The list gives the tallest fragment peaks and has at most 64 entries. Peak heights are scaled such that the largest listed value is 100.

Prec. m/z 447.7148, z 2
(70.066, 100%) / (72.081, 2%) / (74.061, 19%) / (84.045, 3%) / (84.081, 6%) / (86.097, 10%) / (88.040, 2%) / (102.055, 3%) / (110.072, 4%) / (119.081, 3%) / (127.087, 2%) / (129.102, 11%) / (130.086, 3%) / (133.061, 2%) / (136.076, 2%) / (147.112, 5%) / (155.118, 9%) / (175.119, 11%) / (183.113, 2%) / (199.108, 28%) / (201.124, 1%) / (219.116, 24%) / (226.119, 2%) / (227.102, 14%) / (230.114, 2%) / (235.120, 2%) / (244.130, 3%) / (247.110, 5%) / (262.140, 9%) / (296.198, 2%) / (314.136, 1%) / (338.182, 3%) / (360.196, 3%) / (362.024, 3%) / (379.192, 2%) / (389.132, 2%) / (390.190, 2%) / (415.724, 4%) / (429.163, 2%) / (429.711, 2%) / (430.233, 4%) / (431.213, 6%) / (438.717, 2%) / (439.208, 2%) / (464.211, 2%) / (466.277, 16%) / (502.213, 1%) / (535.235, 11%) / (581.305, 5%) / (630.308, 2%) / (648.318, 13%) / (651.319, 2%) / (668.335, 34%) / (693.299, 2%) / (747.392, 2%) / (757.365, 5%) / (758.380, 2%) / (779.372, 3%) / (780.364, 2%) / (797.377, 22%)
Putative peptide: M(ox)VLSGEDK
Match confidence: very strong, 99%
Chemical formula: C36H63N9O15S; Calculated mass: 893.4164 Da; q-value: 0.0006; Order not shown by the fragments: S4-E6
What each peak is: [(72.081, "V immonium"), (84.045, "E-18 immonium"), (84.081, "K-17 immonium"), (86.097, "L/I immonium"), (88.040, "D immonium"), (102.055, "E immonium"), (129.102, "y1-18"), (130.086, "y1-17"), (147.112, "y1"), (183.113, "b2-64"), (219.116, "a2"), (244.130, "y2-18"), (247.110, "b2"), (262.140, "y2"), (296.198, "b3-64"), (360.196, "b3"), (389.132, "int. SGED"), (535.235, "y5"), (630.308, "y6-18"), (648.318, "y6"), (747.392, "y7")]

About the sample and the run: The enzyme used for digestion was trypsin. Note that the instrument was Q Exactive Plus.